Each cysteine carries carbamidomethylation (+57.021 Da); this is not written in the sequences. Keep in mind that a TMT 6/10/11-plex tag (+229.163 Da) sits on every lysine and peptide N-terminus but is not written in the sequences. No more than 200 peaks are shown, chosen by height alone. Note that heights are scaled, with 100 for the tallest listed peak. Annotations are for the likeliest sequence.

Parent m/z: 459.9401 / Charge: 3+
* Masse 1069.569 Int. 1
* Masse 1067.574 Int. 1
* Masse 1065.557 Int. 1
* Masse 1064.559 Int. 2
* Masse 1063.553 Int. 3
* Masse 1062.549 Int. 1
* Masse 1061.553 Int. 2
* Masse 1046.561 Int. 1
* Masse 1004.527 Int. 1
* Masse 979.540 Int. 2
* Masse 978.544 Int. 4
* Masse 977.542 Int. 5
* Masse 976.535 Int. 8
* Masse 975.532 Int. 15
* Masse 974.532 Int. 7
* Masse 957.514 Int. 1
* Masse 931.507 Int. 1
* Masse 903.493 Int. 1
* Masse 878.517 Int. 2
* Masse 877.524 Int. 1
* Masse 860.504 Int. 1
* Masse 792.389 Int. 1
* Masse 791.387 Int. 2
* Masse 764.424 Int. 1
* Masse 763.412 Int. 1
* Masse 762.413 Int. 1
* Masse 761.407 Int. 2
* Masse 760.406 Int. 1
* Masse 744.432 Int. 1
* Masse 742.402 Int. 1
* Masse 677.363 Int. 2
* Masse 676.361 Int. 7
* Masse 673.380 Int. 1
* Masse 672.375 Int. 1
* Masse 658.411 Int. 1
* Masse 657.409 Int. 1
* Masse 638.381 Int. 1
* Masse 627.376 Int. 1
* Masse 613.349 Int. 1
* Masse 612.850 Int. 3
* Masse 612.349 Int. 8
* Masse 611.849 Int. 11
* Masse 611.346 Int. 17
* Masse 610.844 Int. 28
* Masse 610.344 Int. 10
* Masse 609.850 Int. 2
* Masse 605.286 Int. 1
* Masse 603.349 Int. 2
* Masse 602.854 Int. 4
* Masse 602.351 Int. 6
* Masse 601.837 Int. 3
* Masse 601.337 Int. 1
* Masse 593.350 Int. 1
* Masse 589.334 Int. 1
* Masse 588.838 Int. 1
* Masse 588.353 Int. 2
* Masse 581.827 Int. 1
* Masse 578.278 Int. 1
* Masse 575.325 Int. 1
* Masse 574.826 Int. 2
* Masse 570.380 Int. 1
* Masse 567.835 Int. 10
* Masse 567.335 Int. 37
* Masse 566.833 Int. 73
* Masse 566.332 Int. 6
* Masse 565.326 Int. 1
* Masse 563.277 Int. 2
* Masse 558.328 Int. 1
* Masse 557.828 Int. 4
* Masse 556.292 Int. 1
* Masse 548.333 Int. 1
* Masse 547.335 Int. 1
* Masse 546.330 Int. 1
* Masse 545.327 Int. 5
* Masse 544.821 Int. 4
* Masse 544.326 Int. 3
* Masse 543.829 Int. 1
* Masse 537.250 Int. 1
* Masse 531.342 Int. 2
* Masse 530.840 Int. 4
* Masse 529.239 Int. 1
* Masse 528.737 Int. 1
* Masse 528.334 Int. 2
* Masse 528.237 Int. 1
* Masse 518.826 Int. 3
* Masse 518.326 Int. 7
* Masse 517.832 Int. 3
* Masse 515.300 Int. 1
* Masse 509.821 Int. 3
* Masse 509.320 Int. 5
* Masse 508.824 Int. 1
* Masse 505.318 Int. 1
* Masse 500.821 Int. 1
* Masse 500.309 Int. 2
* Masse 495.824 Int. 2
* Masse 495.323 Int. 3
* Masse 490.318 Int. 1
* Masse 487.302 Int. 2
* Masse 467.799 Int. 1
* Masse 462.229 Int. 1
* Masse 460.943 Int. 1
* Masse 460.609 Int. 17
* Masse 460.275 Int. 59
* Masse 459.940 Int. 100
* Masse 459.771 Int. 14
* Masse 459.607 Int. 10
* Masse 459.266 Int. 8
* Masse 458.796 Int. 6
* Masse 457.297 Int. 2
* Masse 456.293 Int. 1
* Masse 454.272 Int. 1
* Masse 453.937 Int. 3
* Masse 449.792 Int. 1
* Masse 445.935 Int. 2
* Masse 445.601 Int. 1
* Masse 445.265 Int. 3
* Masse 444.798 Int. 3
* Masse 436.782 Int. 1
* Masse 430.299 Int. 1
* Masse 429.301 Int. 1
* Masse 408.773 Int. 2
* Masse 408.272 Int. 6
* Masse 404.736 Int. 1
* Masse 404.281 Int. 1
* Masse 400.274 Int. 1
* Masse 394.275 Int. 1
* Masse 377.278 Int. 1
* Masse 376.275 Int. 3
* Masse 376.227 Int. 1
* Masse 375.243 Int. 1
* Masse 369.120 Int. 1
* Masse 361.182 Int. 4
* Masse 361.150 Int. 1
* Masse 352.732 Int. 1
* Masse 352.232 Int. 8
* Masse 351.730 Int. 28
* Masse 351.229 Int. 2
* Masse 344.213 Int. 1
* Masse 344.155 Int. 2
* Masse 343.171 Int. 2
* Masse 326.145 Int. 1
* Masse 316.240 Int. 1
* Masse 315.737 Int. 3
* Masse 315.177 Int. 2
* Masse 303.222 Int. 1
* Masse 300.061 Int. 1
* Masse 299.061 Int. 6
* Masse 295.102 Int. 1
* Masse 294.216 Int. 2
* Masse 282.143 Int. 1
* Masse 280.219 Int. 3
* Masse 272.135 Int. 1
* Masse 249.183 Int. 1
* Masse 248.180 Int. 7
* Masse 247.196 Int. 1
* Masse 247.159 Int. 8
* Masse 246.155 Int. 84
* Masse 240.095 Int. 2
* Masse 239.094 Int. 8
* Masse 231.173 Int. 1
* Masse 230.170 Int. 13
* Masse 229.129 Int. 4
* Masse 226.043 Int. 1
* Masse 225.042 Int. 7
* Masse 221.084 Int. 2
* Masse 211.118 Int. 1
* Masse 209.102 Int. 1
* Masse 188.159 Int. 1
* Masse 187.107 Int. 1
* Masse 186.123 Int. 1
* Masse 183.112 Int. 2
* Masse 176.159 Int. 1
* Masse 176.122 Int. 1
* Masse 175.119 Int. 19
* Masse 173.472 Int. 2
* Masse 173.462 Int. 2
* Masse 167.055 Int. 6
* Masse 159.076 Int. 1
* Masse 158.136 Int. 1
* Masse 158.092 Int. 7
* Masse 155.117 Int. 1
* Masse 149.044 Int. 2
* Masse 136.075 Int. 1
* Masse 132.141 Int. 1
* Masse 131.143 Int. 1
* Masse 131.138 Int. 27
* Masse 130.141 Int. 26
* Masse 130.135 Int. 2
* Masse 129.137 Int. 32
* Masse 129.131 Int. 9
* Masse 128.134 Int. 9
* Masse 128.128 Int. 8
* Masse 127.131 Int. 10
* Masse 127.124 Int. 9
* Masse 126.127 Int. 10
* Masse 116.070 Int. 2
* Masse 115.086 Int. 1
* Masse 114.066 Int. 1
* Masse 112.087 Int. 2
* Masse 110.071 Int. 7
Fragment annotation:
mz,ion
175.12,y1 +R
246.16,y2 +A
361.18,y3 +N[Deamidated]
462.23,y4 +T
563.28,y5 +T
282.14,y5 2+
676.36,y6 +L
791.39,y7 +D
294.22,b1 2+ +K
351.73,b2 2+ +D
408.27,b3 2+ +L
509.32,b5 2+ +TT
566.83,b6 2+ +N[Deamidated]
602.35,b7 2+ +A
158.09,y1-NH3
229.13,y2-NH3
343.17,y3-H2O
344.16,y3-NH3
449.79,b4-H2O 2+
500.31,b5-H2O 2+
557.83,b6-H2O 2+
593.35,b7-H2O 2+
453.94,precursor-H2O 3+
459.94,precursor 3+
112.09,R-NH3 immonium
230.17,intact tag
126.13,tag reporter
127.12,tag reporter
127.13,tag reporter
128.13,tag reporter
128.13,tag reporter
129.13,tag reporter
129.14,tag reporter
130.14,tag reporter
130.14,tag reporter
131.14,tag reporter
131.14,tag reporter
132.14,tag reporter iso1
176.12,y1 iso1
231.17,intact tag iso1
247.16,y2 iso1
352.23,b2 2+ iso1
352.73,b2 2+ iso2
408.77,b3 2+ iso1
454.27,precursor-H2O 3+ iso1
460.28,precursor 3+ iso1
460.61,precursor 3+ iso2
460.94,precursor 3+ iso3
509.82,b5 2+ iso1
558.33,b6-H2O 2+ iso1
567.34,b6 2+ iso1
567.84,b6 2+ iso2
602.85,b7 2+ iso1
677.36,y6 iso1
792.39,y7 iso1
Best candidate: KDLTTN[Deamidated]AR, probability 99%
Modifications: deamidation on N6; Formula: C53[13C]8H106N14[15N]2O19; Calculated mass: 1376.8029 Da; Explained intensity: 64%; Cleavages seen: 7 of 7; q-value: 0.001; Protein match: Heat shock protein 70-like protein (CTHT_0007430, G0RYP6); Location: 249-256; Taxon: Chaetomium thermophilum; Neutral mass: 1376.798 Da; Order not fixed by the main ion series: none

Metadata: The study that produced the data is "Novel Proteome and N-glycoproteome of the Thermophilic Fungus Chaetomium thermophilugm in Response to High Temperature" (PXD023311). The sample derives from Thermochaetoides thermophila. Conditions of this sample: strain: CGMCC 3.17990; material: mycelium; medium: CCM medium; time: 3 days growth; temperature: 30, 50 and 55 °C mixed in one TMT set; fraction: 1. For digestion, trypsin was used. The instrument was Q Exactive Plus, and the fragmentation method was HCD.